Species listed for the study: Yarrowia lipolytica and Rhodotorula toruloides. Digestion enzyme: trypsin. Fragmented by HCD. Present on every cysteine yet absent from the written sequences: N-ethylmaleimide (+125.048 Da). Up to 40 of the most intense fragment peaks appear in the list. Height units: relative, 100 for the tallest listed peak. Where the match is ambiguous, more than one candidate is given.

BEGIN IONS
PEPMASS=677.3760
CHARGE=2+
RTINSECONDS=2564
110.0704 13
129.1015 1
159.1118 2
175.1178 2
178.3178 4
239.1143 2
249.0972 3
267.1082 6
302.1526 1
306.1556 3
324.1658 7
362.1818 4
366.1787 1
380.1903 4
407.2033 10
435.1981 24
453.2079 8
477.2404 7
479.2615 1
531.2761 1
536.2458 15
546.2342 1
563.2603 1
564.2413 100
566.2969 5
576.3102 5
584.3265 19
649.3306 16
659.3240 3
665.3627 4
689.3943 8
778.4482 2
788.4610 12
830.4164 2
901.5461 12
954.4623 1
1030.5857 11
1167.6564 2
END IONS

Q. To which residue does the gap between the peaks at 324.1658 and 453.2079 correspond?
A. Gap of 129.0421 observed, consistent with residue mass 129.0426 for glutamate (E).

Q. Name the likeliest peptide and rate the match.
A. SVHEIVLVGGSTR
Certainty: confident
Other possibilities: none

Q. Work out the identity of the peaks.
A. immonium H at 110.07, a2 at 159.11, y1 at 175.12, internal HE-CO at 239.11, internal HE-H2O at 249.10, internal HE at 267.11, b3-H2O at 306.16, b3 at 324.17, internal HEI-H2O at 362.18, internal VHE at 366.18, internal HEI at 380.19, b4-H2O at 435.20, b4 at 453.21, y5 at 477.24, internal VHEI at 479.26, b5 at 566.30, y6 at 576.31, y11(2+) at 584.33, b6 at 665.36, y7 at 689.39, b7 at 778.45, y8 at 788.46, y9 at 901.55, y10 at 1030.59, y11 at 1167.66

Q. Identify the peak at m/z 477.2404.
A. The signal at m/z 477.2404 corresponds to y5, namely the last 5 residues (GGSTR), charge 1+.

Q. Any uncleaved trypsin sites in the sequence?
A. None present.

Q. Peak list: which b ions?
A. b3, b4, b5, b6 and b7.

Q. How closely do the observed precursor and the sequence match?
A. The m/z should be 677.3779 in theory, so the error is -2.8 ppm.